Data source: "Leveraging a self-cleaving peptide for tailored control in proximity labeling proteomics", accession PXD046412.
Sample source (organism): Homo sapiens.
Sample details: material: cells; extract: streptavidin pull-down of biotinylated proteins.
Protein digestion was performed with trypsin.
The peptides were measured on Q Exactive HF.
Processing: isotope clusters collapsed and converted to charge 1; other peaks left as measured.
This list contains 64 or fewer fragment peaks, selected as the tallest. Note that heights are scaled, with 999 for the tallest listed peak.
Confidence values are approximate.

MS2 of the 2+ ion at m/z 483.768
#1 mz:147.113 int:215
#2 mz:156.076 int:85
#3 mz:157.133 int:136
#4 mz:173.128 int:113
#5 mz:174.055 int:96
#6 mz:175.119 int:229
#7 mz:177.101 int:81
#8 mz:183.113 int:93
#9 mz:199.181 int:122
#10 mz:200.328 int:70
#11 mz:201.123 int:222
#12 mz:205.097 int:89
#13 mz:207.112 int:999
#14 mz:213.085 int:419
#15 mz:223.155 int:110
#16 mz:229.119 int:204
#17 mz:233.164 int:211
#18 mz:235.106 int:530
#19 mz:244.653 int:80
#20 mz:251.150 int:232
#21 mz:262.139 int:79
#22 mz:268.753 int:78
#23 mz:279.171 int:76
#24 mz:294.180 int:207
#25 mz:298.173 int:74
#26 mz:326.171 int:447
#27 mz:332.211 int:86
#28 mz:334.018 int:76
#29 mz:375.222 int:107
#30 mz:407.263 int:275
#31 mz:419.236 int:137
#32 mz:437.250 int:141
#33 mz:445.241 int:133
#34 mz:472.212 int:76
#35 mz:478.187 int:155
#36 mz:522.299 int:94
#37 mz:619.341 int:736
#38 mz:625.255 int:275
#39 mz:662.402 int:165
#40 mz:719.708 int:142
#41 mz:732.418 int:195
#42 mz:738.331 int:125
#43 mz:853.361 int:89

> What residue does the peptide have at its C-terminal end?
Lysine, K.

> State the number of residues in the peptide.
8 residues.

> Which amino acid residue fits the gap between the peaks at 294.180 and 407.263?
A gap of 113.083 fits leucine or isoleucine (L/I), residue mass 113.084.

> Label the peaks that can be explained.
{"147.113": "y(1) +K", "294.180": "y(2) +F", "407.263": "y(3) +L", "619.341": "y(5) +PD", "732.418": "y(6) +I", "235.106": "b(2) +AY", "445.241": "b(4) +IP", "207.112": "a(2)", "201.123": "int. DL-CO", "213.085": "int. PD", "229.119": "int. DL", "326.171": "int. IPD"}

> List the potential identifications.
* AYIPDLFK 0.99

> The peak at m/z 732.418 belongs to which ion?
m/z 732.418 is assigned as y(6), that is, the last 6 residues (IPDLFK), charge 1+.